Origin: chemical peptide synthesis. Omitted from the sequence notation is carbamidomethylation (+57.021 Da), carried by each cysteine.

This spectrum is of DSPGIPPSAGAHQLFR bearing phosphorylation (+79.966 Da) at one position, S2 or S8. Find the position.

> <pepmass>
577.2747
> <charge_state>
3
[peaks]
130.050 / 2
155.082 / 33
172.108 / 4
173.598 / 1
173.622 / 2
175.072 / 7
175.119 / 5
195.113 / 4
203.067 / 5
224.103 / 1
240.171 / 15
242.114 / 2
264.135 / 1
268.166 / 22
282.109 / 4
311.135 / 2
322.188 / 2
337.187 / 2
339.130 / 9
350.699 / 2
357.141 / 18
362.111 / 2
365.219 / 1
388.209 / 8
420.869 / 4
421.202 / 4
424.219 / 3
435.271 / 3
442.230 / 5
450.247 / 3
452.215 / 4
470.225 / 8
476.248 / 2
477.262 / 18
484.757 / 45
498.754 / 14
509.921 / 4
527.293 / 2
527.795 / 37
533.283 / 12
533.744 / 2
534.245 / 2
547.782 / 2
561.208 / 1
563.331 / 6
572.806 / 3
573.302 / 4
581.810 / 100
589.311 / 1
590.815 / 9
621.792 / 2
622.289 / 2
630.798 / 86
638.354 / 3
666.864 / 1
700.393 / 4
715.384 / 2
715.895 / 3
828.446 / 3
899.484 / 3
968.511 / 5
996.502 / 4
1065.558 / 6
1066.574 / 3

Modification site S8, peptide DSPGIPPS(+79.97)AGAHQLFR. Agreement with b4 at 357.141, b5 at 470.225 and y11^2 at 630.798 is found for S8 but not for S2.

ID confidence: high, 99%
Identified fragments: internal PG (155.08), a2 (175.07), y1 (175.12), internal PP (195.11), b2 (203.07), internal SPG-H2O (224.10), internal SPG (242.11), internal PGI (268.17), b3-H2O (282.11), y2 (322.19), b4-H2O (339.13), y5^2 (350.70), b4 (357.14), internal PPS(+79.97) (362.11), internal PGIP (365.22), y3 (435.27), a5 (442.23), y8^2 (450.25), b5-H2O (452.22), b5 (470.23), y9-H3PO4^2 (484.76), y14^3 (509.92), y10-H3PO4^2 (533.28), y9^2 (533.74), y9^2 iso1 (534.25), internal PPS(+79.97)AGA (561.21), y4 (563.33), y11-H3PO4^2 (581.81), y11-H2O^2 (621.79), y11-NH3^2 (622.29), y11^2 (630.80), y12-H3PO4^2 (638.35), y13-H3PO4^2 (666.86), y5 (700.39), y14-H3PO4^2 (715.38), y14-H3PO4^2 iso1 (715.90), y7 (828.45), y8 (899.48), y9-H3PO4 (968.51), y10-H3PO4 (1065.56), y10-H3PO4 iso1 (1066.57)